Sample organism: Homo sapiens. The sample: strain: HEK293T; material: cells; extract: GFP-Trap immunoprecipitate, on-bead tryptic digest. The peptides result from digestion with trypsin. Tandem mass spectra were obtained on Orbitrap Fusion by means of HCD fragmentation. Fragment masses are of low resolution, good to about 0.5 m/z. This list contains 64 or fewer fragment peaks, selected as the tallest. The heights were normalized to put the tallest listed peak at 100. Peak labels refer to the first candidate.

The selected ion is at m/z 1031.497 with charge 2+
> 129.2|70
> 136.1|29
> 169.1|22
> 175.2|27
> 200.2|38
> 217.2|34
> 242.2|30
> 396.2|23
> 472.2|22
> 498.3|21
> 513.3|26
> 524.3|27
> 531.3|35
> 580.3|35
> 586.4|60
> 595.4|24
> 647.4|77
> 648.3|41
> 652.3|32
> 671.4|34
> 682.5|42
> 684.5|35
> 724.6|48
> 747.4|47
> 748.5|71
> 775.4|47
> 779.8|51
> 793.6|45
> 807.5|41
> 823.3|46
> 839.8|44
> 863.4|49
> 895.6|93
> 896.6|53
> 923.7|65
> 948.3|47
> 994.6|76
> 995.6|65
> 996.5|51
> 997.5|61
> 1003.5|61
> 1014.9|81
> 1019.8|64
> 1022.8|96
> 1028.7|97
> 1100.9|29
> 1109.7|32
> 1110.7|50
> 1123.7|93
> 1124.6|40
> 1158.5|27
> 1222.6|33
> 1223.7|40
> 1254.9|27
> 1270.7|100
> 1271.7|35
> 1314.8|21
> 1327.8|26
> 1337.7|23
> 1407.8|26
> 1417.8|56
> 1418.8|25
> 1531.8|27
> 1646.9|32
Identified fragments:
m/z 175.2: y1
m/z 217.2: b2
m/z 513.3: b5-H2O
m/z 531.3: b5
m/z 647.4: y5
m/z 648.3: y5 isotope
m/z 748.5: y6
m/z 775.4: b7-NH3
m/z 895.6: y7
m/z 896.6: y7 isotope
m/z 923.7: y15++
m/z 994.6: y8
m/z 1022.8: p-H2O++
m/z 1123.7: y9
m/z 1124.6: y9 isotope
m/z 1270.7: y10
m/z 1271.7: y10 isotope
m/z 1314.8: b11
m/z 1417.8: y11
m/z 1418.8: y11 isotope
m/z 1531.8: y12
m/z 1646.9: y13
Top hit: SEAKDNFFEVFTPVFER
P(correct): 0.99
Backbone bonds with an ion: 11 of 16 | Protein: DnaJ homolog subfamily C member 2 (DNAJC2, Q99543) | Position in protein: 172-188 | Species: Homo sapiens